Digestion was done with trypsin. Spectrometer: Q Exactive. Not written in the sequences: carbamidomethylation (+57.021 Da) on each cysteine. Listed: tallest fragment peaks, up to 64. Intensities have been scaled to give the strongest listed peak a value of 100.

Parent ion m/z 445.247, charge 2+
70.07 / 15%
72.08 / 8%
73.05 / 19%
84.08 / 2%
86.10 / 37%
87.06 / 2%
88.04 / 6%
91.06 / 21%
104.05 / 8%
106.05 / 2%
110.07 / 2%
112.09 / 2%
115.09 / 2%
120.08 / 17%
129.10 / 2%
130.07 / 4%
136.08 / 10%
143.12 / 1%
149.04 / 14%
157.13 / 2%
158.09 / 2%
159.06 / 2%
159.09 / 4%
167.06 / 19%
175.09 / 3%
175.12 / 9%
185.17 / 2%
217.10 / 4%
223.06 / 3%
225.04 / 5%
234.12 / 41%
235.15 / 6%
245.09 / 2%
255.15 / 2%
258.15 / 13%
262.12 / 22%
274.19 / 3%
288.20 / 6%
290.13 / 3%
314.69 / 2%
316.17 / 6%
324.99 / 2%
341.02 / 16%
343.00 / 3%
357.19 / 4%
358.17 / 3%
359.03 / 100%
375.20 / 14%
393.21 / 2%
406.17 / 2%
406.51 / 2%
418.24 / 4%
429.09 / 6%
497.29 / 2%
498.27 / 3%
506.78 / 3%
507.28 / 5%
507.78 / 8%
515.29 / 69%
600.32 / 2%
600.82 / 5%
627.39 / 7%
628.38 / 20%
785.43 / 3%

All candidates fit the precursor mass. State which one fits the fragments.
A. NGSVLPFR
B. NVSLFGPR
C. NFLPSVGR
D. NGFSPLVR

Option C, NFLPSVGR. Matches (b and y ions) = 2 for A, 1 for B, 8 for C and 3 for D.

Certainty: 95%
Peak assignments: y5 515.29, a2 234.12, imm L/I 86.10, b2 262.12, y6 628.38, imm F 120.08, imm P 70.07, b3 375.20, y5^2 258.15, y1 175.12, imm V 72.08, b3-H2O 357.19, y4 418.24, b3-NH3 358.17, y5-NH3 498.27, y5-H2O 497.29, a1 87.06, b2-NH3 245.09, y1-NH3 158.09, imm R-NH3 112.09, y6^2 314.69